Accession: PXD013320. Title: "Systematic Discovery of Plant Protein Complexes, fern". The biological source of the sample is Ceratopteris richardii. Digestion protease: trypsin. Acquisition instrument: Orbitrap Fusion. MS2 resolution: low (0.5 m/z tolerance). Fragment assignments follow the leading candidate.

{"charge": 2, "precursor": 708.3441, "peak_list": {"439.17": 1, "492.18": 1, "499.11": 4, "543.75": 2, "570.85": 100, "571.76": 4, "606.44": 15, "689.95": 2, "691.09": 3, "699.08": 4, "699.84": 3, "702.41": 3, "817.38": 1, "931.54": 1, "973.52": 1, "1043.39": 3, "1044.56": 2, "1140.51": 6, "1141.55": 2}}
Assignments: 492.18 y4, 570.85 y10^2+, 606.44 y11^2+, 702.41 y6, 1043.39 y9, 1044.56 y9 M+1, 1140.51 y10, 1141.55 y10 M+1
Assignment: GFAPPEDPISTER - confident
PTMs: none
Molecular formula: C62H94N16O22
Calculated mass: 1414.6729 Da
Precursor error: +0.6 ppm
Bonds covered: 5 of 12
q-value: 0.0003
Taxon: Ceratopteris richardii
Order not shown by the fragments: G1-F2, P5-D7, P8-I9, S10-R13